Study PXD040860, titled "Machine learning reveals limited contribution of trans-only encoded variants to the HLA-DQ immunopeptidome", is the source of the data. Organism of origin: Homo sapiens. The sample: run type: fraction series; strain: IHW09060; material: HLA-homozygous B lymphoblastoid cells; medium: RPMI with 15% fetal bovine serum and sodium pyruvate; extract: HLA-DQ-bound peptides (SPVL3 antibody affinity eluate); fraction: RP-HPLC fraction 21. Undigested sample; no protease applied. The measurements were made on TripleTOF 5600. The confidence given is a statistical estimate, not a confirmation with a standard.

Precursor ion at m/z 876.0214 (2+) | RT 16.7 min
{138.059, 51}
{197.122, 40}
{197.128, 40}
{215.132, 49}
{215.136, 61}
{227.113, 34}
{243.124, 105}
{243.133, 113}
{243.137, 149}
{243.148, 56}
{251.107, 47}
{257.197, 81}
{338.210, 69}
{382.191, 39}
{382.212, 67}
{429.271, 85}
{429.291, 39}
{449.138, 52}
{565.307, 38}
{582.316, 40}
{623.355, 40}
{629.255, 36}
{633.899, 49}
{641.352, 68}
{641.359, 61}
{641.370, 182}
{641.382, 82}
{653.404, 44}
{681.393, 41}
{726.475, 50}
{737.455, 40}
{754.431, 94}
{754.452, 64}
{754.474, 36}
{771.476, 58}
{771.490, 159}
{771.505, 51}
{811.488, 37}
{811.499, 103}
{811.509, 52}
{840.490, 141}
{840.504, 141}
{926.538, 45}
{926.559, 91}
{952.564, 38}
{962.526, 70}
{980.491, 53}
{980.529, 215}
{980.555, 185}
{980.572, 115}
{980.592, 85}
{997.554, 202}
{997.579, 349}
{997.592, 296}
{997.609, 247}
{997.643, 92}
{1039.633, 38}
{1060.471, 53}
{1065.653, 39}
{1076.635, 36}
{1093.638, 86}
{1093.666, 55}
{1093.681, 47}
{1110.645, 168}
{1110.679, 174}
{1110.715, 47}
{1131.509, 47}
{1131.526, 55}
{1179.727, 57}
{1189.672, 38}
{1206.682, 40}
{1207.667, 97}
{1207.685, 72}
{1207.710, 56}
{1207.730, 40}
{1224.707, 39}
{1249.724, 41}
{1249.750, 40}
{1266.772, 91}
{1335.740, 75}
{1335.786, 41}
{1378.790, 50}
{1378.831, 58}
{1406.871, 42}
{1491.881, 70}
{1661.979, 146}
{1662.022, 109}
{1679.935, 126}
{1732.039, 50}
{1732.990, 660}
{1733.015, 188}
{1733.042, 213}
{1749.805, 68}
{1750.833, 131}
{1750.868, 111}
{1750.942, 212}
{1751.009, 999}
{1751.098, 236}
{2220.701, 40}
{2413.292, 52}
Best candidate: ELIERIPELNKVARA, high
Theoretical neutral mass: 1750.0101 Da
Precursor error: +10.3 ppm
Share of listed intensity explained: 36%
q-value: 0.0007
Protein's organism: Homo sapiens
Measured neutral mass: 1750.028 Da
Peaks accounted for:
215.136,a2
243.133,b2
338.210,b3-H2O
623.355,b5-H2O
633.899,y11^2
641.359,b5
641.370,y6-NH3
681.393,internal PELNKV
754.452,b6
771.490,y7
811.488,y14^2
952.564,a8
962.526,b8-H2O
980.529,b8
980.555,y9-NH3
997.579,y9
1076.635,b9-NH3
1093.638,b9
1110.679,y10
1189.672,b10-H2O
1207.667,b10
1249.750,y11-NH3
1266.772,y11
1335.786,b11
1378.790,y12-NH3
1491.881,y13-NH3
1661.979,b14
1751.009,prec